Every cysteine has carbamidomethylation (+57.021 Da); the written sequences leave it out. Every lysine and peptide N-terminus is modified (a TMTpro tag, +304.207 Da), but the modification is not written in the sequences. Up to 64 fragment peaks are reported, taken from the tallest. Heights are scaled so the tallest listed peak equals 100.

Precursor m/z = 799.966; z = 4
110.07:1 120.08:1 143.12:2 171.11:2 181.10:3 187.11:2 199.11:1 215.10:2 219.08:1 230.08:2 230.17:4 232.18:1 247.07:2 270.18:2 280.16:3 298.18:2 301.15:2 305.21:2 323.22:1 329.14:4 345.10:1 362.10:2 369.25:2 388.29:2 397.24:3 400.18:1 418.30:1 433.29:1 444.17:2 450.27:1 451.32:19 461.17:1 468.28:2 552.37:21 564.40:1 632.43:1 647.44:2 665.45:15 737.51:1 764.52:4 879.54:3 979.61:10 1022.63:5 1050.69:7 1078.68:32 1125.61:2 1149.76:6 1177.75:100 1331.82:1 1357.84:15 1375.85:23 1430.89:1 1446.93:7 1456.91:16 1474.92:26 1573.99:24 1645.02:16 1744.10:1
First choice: KQNVVPTVVAVGGDVDMDVLTK
Match confidence: 0.99
Molecular formula: C123[13C]21H245N29[15N]6O42S
Matched intensity: 93%
Species: Mus musculus
Observed mass: 3195.835 Da
Order not fixed by the main ion series: P6-T7, G12-V15, D16-M17
Ion assignments:
ion	m/z
y1	451.32
y2	552.37
y3	665.45
y4	764.52
y5	879.54
y7	1125.61
b1	737.51
b2^2+	433.29
b3	979.61
b4	1078.68
b5	1177.75
b7	1375.85
b8	1474.92
b9	1573.99
b10	1645.02
b11	1744.10
y3-H2O	647.44
b7-H2O	1357.84
b8-H2O	1456.91
a4	1050.69
a5	1149.76
a8	1446.93
int(VA-CO)	143.12
int(VA)	171.11
int(PT-H2O)	181.10
int(DV-CO)	187.11
int(PT)	199.11
int(DV)	215.10
int(DM-CO)	219.08
int(GGD)	230.08
int(DM)	247.07
int(VVA)	270.18
int(VPT-H2O)	280.16
int(VPT)	298.18
int(VGGD)	329.14
int(DMD)	362.10
int(VVAV)	369.25
int(VVPT)	397.24
int(DVDM)	461.17
int(PTVVA)	468.28
intact tag	305.21

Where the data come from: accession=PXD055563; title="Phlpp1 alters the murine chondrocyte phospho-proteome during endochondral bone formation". The sample originates from Mus musculus. Experimental condition: material: chondrocytes; extract: total protein (unenriched); fraction: 11. Peptides were generated by digestion with trypsin. Note that the instrument was Orbitrap Fusion Lumos.